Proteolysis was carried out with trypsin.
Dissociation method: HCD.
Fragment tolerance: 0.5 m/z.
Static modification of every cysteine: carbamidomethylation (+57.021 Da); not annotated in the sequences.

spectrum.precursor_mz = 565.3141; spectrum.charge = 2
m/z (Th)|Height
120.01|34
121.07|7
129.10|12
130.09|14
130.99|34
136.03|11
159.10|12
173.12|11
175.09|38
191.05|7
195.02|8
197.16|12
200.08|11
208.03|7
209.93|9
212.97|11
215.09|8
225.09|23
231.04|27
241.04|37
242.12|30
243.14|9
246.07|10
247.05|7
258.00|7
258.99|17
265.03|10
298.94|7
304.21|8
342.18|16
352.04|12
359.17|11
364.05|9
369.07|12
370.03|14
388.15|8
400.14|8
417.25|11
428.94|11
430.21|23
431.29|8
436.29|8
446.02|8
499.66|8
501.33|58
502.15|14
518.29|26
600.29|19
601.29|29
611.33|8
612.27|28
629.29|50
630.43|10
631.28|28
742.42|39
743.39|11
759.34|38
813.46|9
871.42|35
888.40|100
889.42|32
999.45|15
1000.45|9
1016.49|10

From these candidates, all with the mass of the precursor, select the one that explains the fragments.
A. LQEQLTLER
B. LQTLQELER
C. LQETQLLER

A; LQEQLTLER. b and y ion matches: 11 for A, 6 for B and 8 for C.

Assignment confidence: firm, 99%
What each peak is: {"175.09": "y1 +R", "304.21": "y2 +E", "417.25": "y3 +L", "518.29": "y4 +T", "631.28": "y5 +L", "759.34": "y6 +Q", "888.40": "y7 +E", "1016.49": "y8 +Q", "612.27": "b5", "400.14": "y3-NH3", "871.42": "y7-NH3", "999.45": "y8-NH3", "225.09": "b2-NH3", "889.42": "y7 isotope", "1000.45": "y8-NH3 isotope"}